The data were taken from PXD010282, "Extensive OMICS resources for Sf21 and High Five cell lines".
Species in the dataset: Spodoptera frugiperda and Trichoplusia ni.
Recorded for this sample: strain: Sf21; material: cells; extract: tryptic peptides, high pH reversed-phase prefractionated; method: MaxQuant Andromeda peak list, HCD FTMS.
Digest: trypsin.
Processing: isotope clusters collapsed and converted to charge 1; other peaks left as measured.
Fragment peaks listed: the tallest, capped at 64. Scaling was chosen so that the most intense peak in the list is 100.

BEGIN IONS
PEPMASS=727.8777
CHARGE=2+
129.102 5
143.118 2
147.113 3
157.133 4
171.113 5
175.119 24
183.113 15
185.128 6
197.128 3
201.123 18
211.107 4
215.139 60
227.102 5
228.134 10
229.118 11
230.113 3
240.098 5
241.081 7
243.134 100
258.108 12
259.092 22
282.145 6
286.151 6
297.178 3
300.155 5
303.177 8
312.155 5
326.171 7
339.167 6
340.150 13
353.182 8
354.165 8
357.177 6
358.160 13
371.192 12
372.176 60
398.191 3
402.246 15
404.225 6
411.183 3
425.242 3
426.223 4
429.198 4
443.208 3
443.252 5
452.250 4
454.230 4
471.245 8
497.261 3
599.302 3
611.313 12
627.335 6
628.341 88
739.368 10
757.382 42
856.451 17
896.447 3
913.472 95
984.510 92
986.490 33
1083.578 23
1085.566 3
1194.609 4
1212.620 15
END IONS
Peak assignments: internal VA-CO = 143.118, internal VA = 171.113, y1 = 175.119, internal EV-CO = 201.123, internal EV-H2O = 211.107, a2 = 215.139, internal EP = 227.102, internal VQ = 228.134, internal EV = 229.118, internal EE-H2O = 241.081, b2 = 243.134, internal EE = 259.092, internal EVA-H2O = 282.145, y2-NH3 = 286.151, internal EVA = 300.155, y2 = 303.177, internal VEP = 326.171, internal EVQ-H2O = 339.167, internal EEV-H2O = 340.150, b3-H2O = 354.165, internal EVQ = 357.177, internal EEV = 358.160, b3 = 372.176, y3 = 402.246, internal EEVA = 429.198, a4 = 443.252, internal PEVQ = 454.230, b4 = 471.245, b6 = 599.302, y5-NH3 = 611.313, y5 = 628.341, y6-H2O = 739.368, y6 = 757.382, y7 = 856.451, y8-NH3 = 896.447, y8 = 913.472, y9 = 984.510, y10 = 1083.578, y11-H2O = 1194.609, y11 = 1212.620
Sequence: LEEVAGVEPEVQR
Confidence: low
Competing matches: IEEVAGVEPEVQR - low
Leucine and isoleucine cannot be told apart here.